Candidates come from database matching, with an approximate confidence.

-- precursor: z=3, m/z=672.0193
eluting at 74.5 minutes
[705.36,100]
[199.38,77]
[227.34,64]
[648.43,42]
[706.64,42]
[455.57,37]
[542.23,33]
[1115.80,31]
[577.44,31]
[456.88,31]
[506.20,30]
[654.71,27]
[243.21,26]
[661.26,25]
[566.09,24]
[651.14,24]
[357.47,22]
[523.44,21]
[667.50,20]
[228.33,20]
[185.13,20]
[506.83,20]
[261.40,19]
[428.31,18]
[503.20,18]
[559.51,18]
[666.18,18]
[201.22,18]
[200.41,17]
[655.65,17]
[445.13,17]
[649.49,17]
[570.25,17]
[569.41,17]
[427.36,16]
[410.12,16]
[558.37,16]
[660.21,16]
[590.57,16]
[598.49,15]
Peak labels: 410.12 y7²⁺, 506.20 b10²⁺, 577.44 y4, 598.49 b12²⁺, 648.43 y5, 649.49 y5 iso1, 651.14 y12-H2O²⁺, 660.21 y12²⁺, 667.50 a7, 705.36 y6
Sequences that fit:
1) IGPSILNSDLANLGAEC[+57.0215]LR picked at isotope +1 60%

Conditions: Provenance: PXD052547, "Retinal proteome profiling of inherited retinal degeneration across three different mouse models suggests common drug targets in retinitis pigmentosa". Biological source: Mus musculus. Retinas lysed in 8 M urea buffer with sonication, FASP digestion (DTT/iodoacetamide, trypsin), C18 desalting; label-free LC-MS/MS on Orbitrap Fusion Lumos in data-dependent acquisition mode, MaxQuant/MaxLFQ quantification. Sample details: material: retina; genotype: RhoP23H/WT heterozygous; health: retinitis pigmentosa model (autosomal dominant). Peptides were produced with trypsin as the protease. Instrument: Orbitrap Fusion Lumos (fragmentation by HCD). The fragment scans are low resolution (about ±0.5 m/z).